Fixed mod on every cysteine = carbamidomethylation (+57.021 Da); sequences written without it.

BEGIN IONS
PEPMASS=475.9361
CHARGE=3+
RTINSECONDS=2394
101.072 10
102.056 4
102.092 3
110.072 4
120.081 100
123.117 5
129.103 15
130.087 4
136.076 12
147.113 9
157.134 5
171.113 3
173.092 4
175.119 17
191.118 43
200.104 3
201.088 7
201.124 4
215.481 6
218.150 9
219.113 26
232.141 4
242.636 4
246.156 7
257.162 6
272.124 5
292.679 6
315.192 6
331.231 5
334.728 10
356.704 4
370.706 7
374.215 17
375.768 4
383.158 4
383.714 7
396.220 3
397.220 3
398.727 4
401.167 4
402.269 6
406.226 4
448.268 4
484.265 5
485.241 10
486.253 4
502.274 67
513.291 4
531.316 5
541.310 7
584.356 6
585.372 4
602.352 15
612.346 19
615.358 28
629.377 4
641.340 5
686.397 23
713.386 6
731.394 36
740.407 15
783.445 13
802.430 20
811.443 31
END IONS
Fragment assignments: 101.07 -> immonium Q | 175.12 -> y1 | 246.16 -> y2 | 370.71 -> b7^2 | 374.22 -> y3 | 397.22 -> b8-H2O^2 | 406.23 -> b8^2 | 484.27 -> y4-H2O | 502.27 -> y4 | 541.31 -> b5 | 584.36 -> a6 | 612.35 -> b6 | 615.36 -> y5 | 686.40 -> y6 | 740.41 -> b7 | 783.45 -> a8 | 811.44 -> b8
Call: VDRGLAQAIQQAR (99%)
Modifications: none | Formula: C59H104N22O19 | Calculated mass: 1424.7848 Da | Matched intensity: 37% | Backbone bonds with an ion: 8 of 12 | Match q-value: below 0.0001 | Protein match: Flagellar associated protein, transcriptional coactivator-like protein (Esi_0061_0121, D8LR14) | Residues: 71-83 | Measured neutral mass: 1424.786 Da | Residues the ladder does not order: V1-L5
Looks chimeric with: FAEAEALAK [z=2] - 147.11 -> y1 | 218.15 -> y2 | 219.11 -> b2 | 331.23 -> y3 | 402.27 -> y4 | 531.32 -> y5 | 602.35 -> y6 | 731.39 -> y7 | 802.43 -> y8

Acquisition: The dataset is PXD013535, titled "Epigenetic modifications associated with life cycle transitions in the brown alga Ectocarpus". The sample originates from Ectocarpus siliculosus. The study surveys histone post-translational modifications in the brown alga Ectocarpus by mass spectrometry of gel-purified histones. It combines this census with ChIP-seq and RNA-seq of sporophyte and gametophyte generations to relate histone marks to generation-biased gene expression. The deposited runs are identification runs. The sample: strain: Ec32; material: histones from isolated nuclei; extract: acid-extracted histones, SDS-PAGE gel band, protease digest. Enzyme used for proteolysis: trypsin. MS/MS on Q Exactive HF-X, fragmentation by HCD.